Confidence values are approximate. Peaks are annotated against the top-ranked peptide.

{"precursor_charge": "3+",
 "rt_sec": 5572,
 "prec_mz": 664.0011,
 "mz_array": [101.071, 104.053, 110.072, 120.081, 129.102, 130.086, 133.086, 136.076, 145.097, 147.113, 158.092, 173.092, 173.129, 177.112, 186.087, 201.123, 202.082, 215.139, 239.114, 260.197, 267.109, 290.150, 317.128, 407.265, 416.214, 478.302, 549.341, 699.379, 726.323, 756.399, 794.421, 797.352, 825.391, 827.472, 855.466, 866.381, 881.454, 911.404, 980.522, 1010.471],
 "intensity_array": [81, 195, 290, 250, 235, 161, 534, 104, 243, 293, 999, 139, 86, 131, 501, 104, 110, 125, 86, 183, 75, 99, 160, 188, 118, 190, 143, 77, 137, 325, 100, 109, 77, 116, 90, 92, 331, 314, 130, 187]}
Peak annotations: 147.113 is y(1), 260.197 is y(2), 407.265 is y(3), 478.302 is y(4), 549.341 is y(5), 794.421 is y(7), 881.454 is y(8), 980.522 is y(9), 186.087 is b(2), 317.128 is b(3), 911.404 is b(8), 1010.471 is b(9), 129.102 is y(1)-H2O, 130.086 is y(1)-NH3, 158.092 is a(2), 202.082 is int(SN), 215.139 is int(LT), 239.114 is int(TH), 267.109 is int(HE), 290.150 is int(AAF), 104.053 is imm(M), 110.072 is imm(H), 120.081 is imm(F)
Ranked matches:
1. [Carbamidomethyl]-GAMLTHENVVSNMAAFLK | likely
Observed mass: 1988.981 Da

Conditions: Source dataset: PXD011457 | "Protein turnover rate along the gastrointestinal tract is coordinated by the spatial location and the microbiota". The sample is from Mus musculus. For digestion, trypsin was used. Method used for fragmentation: HCD.